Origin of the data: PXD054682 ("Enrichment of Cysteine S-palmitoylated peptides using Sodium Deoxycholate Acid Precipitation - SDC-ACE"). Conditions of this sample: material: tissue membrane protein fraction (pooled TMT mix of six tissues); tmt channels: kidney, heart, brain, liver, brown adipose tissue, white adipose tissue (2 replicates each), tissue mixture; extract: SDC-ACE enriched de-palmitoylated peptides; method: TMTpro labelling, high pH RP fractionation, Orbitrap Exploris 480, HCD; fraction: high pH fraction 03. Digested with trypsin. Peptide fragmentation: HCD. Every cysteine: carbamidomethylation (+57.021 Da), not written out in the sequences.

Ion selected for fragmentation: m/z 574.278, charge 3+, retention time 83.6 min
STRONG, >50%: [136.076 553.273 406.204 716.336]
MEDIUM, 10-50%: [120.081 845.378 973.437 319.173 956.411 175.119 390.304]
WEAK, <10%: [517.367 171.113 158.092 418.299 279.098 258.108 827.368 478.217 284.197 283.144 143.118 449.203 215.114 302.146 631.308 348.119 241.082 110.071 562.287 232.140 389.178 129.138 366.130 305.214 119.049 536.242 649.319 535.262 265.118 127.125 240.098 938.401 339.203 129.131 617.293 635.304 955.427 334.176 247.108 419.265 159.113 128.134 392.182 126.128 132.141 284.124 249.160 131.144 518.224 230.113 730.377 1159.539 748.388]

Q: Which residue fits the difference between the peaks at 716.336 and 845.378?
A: The distance between the peaks is 129.042, which fits the residue mass of glutamate (E), 129.043.

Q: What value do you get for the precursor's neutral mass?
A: Computed: 1719.812 Da. Method: (m/z − 1.00728) × 3.

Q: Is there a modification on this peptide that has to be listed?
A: Negative.

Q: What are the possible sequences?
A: IGLYDSVQEYFSSGR, probability 99%

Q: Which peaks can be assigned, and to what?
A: F immonium at 120.08 | Y immonium at 136.08 | a2+ at 143.12 | y1-NH3+ at 158.09 | b2+ at 171.11 | y1+ at 175.12 | y2-NH3+ at 215.11 | int. QE-CO at 230.11 | y2+ at 232.14 | int. QE-H2O at 240.10 | int. QE at 258.11 | int. YD at 279.10 | b3+ at 284.20 | y3-NH3+ at 302.15 | y3+ at 319.17 | int. GLY at 334.18 | int. YDS-H2O at 348.12 | int. YDS at 366.13 | y4-NH3+ at 389.18 | int. LYD at 392.18 | y4+ at 406.20 | int. GLYD at 449.20 | y8-H2O++ at 478.22 | y5-H2O+ at 535.26 | y5-NH3+ at 536.24 | y5+ at 553.27 | b5+ at 562.29 | b6-H2O+ at 631.31 | b6+ at 649.32 | y6+ at 716.34 | b7-H2O+ at 730.38 | b7+ at 748.39 | y7-H2O+ at 827.37 | y7+ at 845.38 | y8-H2O+ at 955.43 | y8-NH3+ at 956.41 | y8+ at 973.44 | y10+ at 1159.54

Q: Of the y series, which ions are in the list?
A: y1, y2, y3, y4, y5, y6, y7, y8 and y10.

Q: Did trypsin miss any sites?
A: Count: 0.

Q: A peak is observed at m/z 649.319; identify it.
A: Identity of m/z 649.319: b6+ - the first 6 residues (IGLYDS), charge 1+.

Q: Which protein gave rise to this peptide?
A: Mitochondrial brown fat uncoupling protein 1 (Ucp1, P12242, Mus musculus), residues 93 to 107.